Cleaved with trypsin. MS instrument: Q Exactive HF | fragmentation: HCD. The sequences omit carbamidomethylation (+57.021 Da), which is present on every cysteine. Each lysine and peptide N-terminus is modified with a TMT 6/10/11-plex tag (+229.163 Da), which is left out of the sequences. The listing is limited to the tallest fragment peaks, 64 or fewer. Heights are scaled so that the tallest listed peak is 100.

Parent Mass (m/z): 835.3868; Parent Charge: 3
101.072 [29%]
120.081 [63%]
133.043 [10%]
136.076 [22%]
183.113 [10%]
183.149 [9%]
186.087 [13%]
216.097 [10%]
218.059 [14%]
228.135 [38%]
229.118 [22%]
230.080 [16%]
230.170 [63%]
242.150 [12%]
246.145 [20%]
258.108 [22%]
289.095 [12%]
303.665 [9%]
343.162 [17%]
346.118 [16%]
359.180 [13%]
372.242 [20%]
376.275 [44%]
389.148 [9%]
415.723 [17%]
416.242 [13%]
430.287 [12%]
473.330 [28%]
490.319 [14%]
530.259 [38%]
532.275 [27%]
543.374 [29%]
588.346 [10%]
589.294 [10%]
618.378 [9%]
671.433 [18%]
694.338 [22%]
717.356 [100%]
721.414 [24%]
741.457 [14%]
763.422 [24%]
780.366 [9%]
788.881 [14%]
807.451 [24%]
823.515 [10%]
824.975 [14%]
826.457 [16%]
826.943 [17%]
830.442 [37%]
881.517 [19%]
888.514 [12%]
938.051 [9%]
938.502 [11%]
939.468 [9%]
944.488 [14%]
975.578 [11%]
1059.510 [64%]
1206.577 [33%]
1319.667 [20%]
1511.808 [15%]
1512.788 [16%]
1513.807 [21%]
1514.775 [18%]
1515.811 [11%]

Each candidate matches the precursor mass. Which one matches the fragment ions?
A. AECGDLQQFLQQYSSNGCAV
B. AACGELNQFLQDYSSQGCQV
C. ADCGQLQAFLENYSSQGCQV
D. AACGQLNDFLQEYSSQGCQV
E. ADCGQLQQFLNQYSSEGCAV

Pick D, AACGQLNDFLQEYSSQGCQV. The b and y ion matches total 0 for A, 4 for B, 2 for C, 10 for D and 1 for E.

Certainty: almost certain, 99%
Peak labels: 101.072 immonium Q, 120.081 immonium F, 133.043 immonium C(cam), 136.076 immonium Y, 228.135 y2-H2O, 229.118 y2-NH3, 230.170 whole tag, 246.145 y2, 289.095 internal ACG, 343.162 internal LND, 346.118 internal CGQ, 372.242 b2, 389.148 y3-NH3, 532.275 b3, 589.294 b4, 717.356 b5, 830.442 b6, 944.488 b7, 1059.510 b8, 1206.577 b9, 1319.667 b10